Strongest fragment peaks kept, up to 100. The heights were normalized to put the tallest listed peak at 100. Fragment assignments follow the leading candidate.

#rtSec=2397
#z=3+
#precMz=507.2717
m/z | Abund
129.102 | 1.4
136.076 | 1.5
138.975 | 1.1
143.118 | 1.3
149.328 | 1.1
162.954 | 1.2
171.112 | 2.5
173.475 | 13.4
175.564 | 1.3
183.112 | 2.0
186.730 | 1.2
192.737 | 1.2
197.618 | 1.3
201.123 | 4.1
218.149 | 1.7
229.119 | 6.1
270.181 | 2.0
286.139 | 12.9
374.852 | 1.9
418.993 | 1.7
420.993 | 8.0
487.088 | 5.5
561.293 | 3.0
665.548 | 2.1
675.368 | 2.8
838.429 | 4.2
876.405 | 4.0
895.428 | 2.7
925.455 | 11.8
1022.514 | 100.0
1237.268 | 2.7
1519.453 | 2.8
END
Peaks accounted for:
| m/z | ion |
|---|---|
| 218.149 | y2 +AK |
| 675.368 | y6 |
| 838.429 | y7 +Y |
| 925.455 | y8 +S |
| 1022.514 | y9 +P |
| 561.293 | y10++ +V |
| 229.119 | b2 +LD |
| 286.139 | b3 +G |
| 129.102 | y1-H2O |
| 201.123 | a2 |
| 143.118 | int(GL-CO) |
| 171.112 | int(GL) |
| 270.181 | int(GLV) |
| 136.076 | imm(Y) |
Top candidate: LDGLVPSYAEKEAK 99%
PTMs: none | Chemical formula: C68H110N16O23 | Monoisotopic mass: 1518.7930 Da | Precursor error: +0.2 ppm | Explained intensity: 74% | Bonds covered: 8 of 13 | Source protein: Anthrax toxin receptor 2 (ANTXR2, P58335) | Location: 151-164 | Organism: Homo sapiens | Precursor neutral mass: 1518.793 Da | Stretches of unproven order: L1-D2, A9-E12, A13-K14

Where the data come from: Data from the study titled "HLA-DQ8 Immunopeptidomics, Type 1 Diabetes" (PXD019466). The sample was taken from Homo sapiens. Recorded for this sample: material: B lymphoblastoid cells (EBV-transformed), HLA-DQ8 immunopurified peptides; extract: anti-HLA-DQ immunoaffinity, acid elution. The samples were not digested with a protease. Acquired on Orbitrap Fusion.